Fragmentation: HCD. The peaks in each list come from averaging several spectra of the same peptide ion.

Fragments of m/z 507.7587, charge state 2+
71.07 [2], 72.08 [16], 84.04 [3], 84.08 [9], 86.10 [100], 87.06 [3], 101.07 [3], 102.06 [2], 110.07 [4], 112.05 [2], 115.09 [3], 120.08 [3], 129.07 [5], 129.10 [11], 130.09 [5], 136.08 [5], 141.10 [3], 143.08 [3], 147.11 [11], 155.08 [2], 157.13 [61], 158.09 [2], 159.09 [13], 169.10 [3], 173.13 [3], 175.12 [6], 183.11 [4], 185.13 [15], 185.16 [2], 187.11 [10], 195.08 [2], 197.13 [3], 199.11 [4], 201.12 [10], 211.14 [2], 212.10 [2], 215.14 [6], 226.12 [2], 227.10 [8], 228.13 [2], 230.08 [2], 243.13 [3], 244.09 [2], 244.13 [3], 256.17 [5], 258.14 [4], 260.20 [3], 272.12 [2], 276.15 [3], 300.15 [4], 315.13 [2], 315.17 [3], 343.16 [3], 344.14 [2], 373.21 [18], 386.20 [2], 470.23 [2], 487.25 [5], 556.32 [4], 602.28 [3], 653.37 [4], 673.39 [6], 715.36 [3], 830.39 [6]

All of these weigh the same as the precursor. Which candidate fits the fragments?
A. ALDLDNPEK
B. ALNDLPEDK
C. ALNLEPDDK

ALDLDNPEK, choice A. Matched fragment ions of the b and y series: 10 for A, 3 for B and 3 for C.

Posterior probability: 0.99
Ion assignments:
- 84.04: imm(E-18)
- 84.08: imm(K-17)
- 86.10: imm(L/I)
- 87.06: imm(N)
- 102.06: imm(E)
- 129.10: y1-18
- 130.09: y1-17
- 147.11: y1
- 157.13: a2
- 185.13: b2
- 199.11: int(PE-28)
- 212.10: int(NP)
- 227.10: int(PE)
- 230.08: int(DN)
- 244.13: y4^2
- 258.14: y2-18
- 276.15: y2
- 300.15: b3
- 343.16: int(LDN)
- 344.14: int(DLD)
- 373.21: y3
- 470.23: y4-17
- 487.25: y4
- 602.28: y5
- 715.36: y6
- 830.39: y7